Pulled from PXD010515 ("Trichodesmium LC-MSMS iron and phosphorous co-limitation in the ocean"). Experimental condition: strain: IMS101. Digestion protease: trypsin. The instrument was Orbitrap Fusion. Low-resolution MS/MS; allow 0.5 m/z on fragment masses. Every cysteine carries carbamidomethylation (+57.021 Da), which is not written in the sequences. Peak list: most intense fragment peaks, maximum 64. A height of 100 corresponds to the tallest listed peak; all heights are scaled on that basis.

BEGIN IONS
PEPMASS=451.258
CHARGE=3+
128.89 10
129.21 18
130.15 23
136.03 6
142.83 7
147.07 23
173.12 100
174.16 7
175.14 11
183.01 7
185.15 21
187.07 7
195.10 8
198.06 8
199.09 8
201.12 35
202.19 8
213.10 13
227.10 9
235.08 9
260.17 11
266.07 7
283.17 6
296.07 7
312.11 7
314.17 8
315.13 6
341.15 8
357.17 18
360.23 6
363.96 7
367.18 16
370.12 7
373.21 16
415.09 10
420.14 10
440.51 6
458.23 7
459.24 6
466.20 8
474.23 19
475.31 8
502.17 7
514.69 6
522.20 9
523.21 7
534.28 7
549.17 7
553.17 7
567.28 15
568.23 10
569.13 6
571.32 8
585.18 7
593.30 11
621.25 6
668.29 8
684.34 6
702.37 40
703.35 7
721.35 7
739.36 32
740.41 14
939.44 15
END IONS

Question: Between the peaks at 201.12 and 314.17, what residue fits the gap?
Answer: The difference is 113.05, which corresponds to leucine or isoleucine (L/I), residue mass 113.08.

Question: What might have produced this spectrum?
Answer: SLLVTVAGHTPEK, probability 99%

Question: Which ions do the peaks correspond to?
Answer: a2 = 173.12, b2 = 201.12, y7 = 739.36, y1 = 147.07, y4 = 474.23, y3 = 373.21, y11-H2O^2 = 567.28, y9 = 939.44, y7 isotope = 740.41, y5-H2O = 593.30, y8^2 = 420.14, y6 = 668.29, y4 isotope = 475.31, b3 = 314.17, y7^2 = 370.12, y3^2 = 187.07, y7-H2O = 721.35, b7 = 684.34